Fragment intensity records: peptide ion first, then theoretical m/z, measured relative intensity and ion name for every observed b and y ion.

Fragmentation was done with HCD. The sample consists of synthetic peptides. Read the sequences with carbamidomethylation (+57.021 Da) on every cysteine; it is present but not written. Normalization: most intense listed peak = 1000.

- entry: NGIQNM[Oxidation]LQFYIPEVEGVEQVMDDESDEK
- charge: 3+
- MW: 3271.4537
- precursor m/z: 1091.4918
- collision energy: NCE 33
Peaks
m/z 1480.611 (I 233) y13
m/z 1324.521 (I 200) y11
m/z 1067.420 (I 259) y9
m/z 968.351 (I 1000) y8
m/z 837.311 (I 780) y7
m/z 722.284 (I 711) y6
m/z 607.257 (I 236) y5
m/z 478.214 (I 405) y4
m/z 391.182 (I 260) y3
m/z 276.155 (I 738) y2
m/z 147.113 (I 509) y1

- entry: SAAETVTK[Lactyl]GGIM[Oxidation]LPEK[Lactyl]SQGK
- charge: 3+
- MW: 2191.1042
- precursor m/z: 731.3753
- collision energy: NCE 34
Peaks
m/z 1105.556 (I 104) y9
m/z 974.479 (I 98) b10
m/z 958.520 (I 298) y8
m/z 845.436 (I 1000) y7
m/z 748.384 (I 85) y6
m/z 619.341 (I 78) y5
m/z 460.204 (I 72) b5
m/z 423.222 (I 270) y7++
m/z 419.225 (I 159) y4
m/z 359.156 (I 98) b4
m/z 230.114 (I 151) b3
m/z 204.134 (I 156) y2
m/z 159.076 (I 169) b2
m/z 147.113 (I 247) y1

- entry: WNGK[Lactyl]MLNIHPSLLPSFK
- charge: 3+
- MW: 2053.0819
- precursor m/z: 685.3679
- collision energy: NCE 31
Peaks
m/z 1496.829 (I 11) y13
m/z 1365.789 (I 136) y12
m/z 1252.705 (I 174) y11
m/z 1029.519 (I 65) b8
m/z 1025.578 (I 345) y9
m/z 916.435 (I 100) b7
m/z 888.519 (I 927) y8
m/z 877.487 (I 99) y15++
m/z 848.976 (I 71) y14++
m/z 791.466 (I 97) y7
m/z 748.918 (I 144) y13++
m/z 704.434 (I 43) y6
m/z 683.398 (I 22) y12++
m/z 626.856 (I 87) y11++
m/z 591.350 (I 108) y5
m/z 515.263 (I 42) b8++
m/z 513.293 (I 95) y9++
m/z 478.266 (I 1000) y4
m/z 458.721 (I 19) b7++
m/z 444.763 (I 142) y8++
m/z 381.213 (I 50) y3
m/z 358.151 (I 65) b3
m/z 345.157 (I 158) b5++
m/z 301.130 (I 171) b2
m/z 294.181 (I 72) y2
m/z 147.113 (I 546) y1

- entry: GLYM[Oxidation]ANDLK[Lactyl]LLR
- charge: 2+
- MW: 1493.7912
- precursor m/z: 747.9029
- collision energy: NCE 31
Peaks
m/z 1324.693 (I 49) y10
m/z 1207.603 (I 5) b10
m/z 1161.630 (I 232) y9
m/z 1094.519 (I 8) b9
m/z 1014.594 (I 1000) y8
m/z 943.557 (I 572) y7
m/z 829.514 (I 221) y6
m/z 719.392 (I 6) y11++
m/z 714.487 (I 308) y5
m/z 662.850 (I 43) y10++
m/z 601.403 (I 254) y4
m/z 581.318 (I 69) y9++
m/z 552.249 (I 29) b5
m/z 481.212 (I 81) b4
m/z 472.282 (I 4) y7++
m/z 401.287 (I 280) y3
m/z 334.176 (I 376) b3
m/z 288.203 (I 612) y2
m/z 175.119 (I 525) y1
m/z 171.113 (I 174) b2